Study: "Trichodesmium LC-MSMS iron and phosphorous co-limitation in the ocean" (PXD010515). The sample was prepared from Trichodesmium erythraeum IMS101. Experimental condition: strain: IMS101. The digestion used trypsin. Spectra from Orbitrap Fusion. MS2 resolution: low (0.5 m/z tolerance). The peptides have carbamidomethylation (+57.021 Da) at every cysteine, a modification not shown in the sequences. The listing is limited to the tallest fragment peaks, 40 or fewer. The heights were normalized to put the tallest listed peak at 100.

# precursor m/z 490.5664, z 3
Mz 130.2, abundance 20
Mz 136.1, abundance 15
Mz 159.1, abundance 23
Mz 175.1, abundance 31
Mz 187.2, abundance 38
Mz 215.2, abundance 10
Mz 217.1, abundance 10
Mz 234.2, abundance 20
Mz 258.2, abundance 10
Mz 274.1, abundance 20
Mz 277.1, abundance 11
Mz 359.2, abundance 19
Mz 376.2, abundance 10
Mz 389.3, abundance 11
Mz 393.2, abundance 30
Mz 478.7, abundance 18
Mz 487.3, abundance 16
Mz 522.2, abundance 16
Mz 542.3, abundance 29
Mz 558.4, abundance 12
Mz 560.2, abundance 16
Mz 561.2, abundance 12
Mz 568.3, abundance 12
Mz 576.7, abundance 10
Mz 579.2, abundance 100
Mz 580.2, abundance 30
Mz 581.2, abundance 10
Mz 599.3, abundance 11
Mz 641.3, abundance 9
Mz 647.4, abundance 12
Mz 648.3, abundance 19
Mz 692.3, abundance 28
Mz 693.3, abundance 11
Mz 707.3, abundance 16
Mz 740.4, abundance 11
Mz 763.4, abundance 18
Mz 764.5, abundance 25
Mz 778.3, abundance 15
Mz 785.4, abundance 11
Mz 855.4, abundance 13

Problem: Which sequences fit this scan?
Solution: HSSFTFAIGESMR
ID confidence: 0.99

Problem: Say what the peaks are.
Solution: {"175.1": "y1", "376.2": "y3-NH3", "393.2": "y3", "522.2": "y4", "542.3": "b5-H2O", "560.2": "b5", "579.2": "y5", "580.2": "y5 13C", "648.3": "b12++", "692.3": "y6", "693.3": "y6 13C", "707.3": "b6", "763.4": "y7", "778.3": "b7"}

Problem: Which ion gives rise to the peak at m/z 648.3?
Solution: The m/z 648.3 peak is b12++, meaning the first 12 residues (HSSFTFAIGESM), charge 2+.

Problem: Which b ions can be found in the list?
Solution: b5, b6, b7 and b12.